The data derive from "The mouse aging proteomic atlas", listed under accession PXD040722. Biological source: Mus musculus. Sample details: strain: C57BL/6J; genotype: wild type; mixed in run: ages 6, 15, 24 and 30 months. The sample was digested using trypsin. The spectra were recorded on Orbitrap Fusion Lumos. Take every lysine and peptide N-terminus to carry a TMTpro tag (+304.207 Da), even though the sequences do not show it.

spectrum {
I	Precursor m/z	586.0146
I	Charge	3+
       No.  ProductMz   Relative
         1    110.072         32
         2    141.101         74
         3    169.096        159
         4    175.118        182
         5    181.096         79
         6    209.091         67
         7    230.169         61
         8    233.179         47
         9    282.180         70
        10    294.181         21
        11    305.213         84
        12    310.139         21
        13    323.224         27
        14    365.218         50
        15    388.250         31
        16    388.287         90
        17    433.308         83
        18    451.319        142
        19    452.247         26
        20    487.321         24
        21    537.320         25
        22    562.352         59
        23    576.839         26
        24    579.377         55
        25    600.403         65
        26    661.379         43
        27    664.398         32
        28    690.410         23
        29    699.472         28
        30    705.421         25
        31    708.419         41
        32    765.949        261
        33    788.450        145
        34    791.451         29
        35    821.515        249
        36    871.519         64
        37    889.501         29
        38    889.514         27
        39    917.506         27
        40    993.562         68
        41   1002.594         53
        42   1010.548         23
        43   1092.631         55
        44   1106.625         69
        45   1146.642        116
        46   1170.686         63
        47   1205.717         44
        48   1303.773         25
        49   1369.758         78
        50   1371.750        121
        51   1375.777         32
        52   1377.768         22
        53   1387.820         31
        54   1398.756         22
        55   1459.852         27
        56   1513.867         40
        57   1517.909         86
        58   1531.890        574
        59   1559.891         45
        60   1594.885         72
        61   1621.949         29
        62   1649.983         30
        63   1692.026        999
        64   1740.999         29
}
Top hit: M(+15.99)VLVGDVKDR
Estimated probability: 0.90
Precursor error: +0.6 ppm; Intensity explained: 20%; Bond coverage: 6 of 9
Interpreted peaks: 821.515 [y4], 175.118 [y1], 1517.909 [b9-CH4SO], 305.213 [intact tag], 993.562 [y6], 600.403 [b3-CH4SO], 871.519 [b6-CH4SO], 1092.631 [y7], 1205.717 [y8], 664.398 [b3], 791.451 [b9²⁺], 699.472 [b4-CH4SO], 917.506 [b6-H2O], 452.247 [b1], 705.421 [y3-NH3], 487.321 [b2-CH4SO]